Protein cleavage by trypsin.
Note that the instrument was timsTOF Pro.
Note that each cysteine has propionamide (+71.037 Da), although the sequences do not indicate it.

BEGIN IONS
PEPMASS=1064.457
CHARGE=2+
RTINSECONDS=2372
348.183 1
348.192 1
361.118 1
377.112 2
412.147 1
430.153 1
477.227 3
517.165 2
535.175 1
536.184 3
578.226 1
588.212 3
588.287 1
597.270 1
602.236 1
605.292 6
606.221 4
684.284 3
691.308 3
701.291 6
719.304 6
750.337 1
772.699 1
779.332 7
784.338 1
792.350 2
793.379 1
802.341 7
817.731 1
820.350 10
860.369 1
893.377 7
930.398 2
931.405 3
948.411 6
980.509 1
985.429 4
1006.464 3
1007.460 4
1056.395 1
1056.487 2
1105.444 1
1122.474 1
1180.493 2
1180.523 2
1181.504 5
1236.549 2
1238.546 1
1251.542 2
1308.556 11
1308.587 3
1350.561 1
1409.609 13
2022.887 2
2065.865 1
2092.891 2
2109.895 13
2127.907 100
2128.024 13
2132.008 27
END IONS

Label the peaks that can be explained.
348.192 is y3 +NSK, 477.227 is y4 +E, 605.292 is y5 +Q, 779.332 is y6 +C, 893.377 is y7 +N, 1006.464 is y8 +L, 1180.523 is y9 +C, 1251.542 is y10 +A, 1308.556 is y11 +G, 1409.609 is y12 +T, 985.429 is y17^2, 535.175 is b5, 606.221 is b6 +A, 719.304 is b7 +L, 820.350 is b8 +T, 948.411 is b10 +GA, 1122.474 is b11 +C, 2022.887 is y18-H2O, 517.165 is b5-H2O, 588.212 is b6-H2O, 701.291 is b7-H2O, 802.341 is b8-H2O, 930.398 is b10-H2O, 578.226 is a6, 691.308 is a7, 2127.907 is p, 361.118 is internal-CDA, 377.112 is internal-SCD

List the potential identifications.
  SASCDALTGACLNCQENSK | 99%

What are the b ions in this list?
b5, b6, b7, b8, b10 and b11.

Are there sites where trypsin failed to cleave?
None.